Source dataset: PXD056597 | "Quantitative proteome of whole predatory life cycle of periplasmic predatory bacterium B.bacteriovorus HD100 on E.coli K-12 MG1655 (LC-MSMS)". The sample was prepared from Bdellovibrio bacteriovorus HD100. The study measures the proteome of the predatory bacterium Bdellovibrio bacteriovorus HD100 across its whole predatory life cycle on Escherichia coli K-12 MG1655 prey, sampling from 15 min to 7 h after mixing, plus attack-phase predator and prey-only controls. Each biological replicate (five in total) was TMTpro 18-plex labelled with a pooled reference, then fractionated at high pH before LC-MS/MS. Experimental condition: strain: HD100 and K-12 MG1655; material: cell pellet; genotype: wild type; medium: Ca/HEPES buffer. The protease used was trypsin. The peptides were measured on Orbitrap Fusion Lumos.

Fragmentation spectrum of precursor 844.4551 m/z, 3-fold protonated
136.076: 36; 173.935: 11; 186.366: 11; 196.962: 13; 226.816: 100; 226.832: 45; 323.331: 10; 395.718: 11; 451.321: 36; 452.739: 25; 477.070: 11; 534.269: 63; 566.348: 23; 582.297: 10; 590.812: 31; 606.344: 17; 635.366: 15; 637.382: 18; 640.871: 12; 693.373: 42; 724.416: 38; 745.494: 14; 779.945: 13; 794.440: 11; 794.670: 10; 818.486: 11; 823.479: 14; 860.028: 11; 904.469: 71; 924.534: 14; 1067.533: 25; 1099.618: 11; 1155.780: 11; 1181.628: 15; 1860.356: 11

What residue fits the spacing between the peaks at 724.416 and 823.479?
A gap of 99.063 fits valine (V), residue mass 99.068.

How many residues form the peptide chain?
Its length is 18 residues.

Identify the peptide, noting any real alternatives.
[TMTpro]-VSDSPNYLLANETVSADK[TMTpro]
Confidence: very high, 99%
Other candidates: none in contention

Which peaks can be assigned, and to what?
451.321 → y1 +K[TMTpro]
566.348 → y2 +D
637.382 → y3 +A
724.416 → y4 +S
823.479 → y5 +V
924.534 → y6 +T
606.344 → b3 +[TMTpro]-VSD
693.373 → b4 +S
904.469 → b6 +PN
1067.533 → b7 +Y
136.076 → imm Y

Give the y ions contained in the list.
y1, y2, y3, y4, y5 and y6.